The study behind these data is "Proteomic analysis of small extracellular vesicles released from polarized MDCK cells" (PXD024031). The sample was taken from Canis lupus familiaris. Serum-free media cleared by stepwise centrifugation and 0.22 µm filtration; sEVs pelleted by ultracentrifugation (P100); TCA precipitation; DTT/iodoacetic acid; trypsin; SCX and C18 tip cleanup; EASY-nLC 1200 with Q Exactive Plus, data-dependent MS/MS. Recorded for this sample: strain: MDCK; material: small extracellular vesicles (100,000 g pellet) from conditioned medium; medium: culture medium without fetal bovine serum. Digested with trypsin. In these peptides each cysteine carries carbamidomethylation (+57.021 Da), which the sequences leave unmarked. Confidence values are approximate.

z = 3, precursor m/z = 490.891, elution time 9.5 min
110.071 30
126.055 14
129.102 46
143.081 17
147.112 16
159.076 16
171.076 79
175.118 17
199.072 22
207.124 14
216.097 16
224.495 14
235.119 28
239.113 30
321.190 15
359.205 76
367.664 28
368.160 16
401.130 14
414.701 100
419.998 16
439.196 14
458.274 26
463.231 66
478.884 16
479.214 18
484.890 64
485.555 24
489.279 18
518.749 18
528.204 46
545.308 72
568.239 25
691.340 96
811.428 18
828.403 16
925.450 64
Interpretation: QSDSQPHSDNLSR
Conf.: 0.99
Elemental formula: C57H91N21O25 | Monoisotopic mass: 1469.6495 Da | Share of listed intensity explained: 51% | Bonds covered: 6 of 12 | Protein match: Pleckstrin homology domain containing A1 (PLEKHA1, A0A8C0P4D8) | Position in protein: 118-130 | Species: Canis lupus | Neutral mass: 1469.651 Da
Peak identities: 110.071 imm H; 175.118 y1; 199.072 b2-NH3; 207.124 internal PH-CO; 216.097 b2; 235.119 internal PH; 401.130 b4-NH3; 414.701 y7++; 463.231 y8++; 484.890 prec-H2O+++; 489.279 y4; 518.749 y9-NH3++; 528.204 b5-H2O; 691.340 y6; 828.403 y7; 925.450 y8